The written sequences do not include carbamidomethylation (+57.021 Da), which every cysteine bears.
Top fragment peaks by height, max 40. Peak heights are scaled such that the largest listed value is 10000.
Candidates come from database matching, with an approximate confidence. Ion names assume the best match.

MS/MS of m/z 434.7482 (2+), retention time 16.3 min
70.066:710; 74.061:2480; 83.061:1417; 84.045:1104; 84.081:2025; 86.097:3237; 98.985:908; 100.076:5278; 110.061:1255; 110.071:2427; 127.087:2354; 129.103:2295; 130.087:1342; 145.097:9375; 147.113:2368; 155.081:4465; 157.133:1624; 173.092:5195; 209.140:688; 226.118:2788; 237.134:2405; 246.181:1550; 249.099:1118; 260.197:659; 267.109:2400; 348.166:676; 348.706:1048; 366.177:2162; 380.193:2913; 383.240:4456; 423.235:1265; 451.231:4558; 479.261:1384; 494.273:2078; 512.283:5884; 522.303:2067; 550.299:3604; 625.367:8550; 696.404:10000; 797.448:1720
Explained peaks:
m/z 696.404: y6
m/z 145.097: a2
m/z 625.367: y5
m/z 512.283: y4
m/z 173.092: b2
m/z 451.231: int(AIEH)
m/z 155.081: b2-H2O
m/z 383.240: y3
m/z 86.097: imm L/I
m/z 380.193: int(IEH)
m/z 226.118: b3-H2O
m/z 74.061: imm T
m/z 110.071: imm H
m/z 237.134: int(HV)
m/z 267.109: int(EH)
m/z 147.113: y1
m/z 129.103: y1-H2O
m/z 366.177: int(EHV)
m/z 494.273: y4-H2O
m/z 84.081: imm K-NH3
m/z 797.448: y7
m/z 246.181: y2
m/z 479.261: int(IEHV)
m/z 130.087: y1-NH3
m/z 249.099: int(EH-H2O)
m/z 84.045: imm E-H2O
m/z 348.706: y6^2
m/z 209.140: int(HV-CO)
m/z 348.166: int(EHV-H2O)
Candidate: ATAIEHVK
Estimated probability: 0.99
Formula: C38H65N11O12; Calculated mass: 867.4814 Da; Error: +0.5 ppm; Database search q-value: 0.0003

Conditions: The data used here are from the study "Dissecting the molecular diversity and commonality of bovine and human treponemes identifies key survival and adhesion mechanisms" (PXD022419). Sample conditions: organism: Treponema phagedenis; material: cell pellet. The digest was prepared with trypsin. The measurements were made on Q Exactive.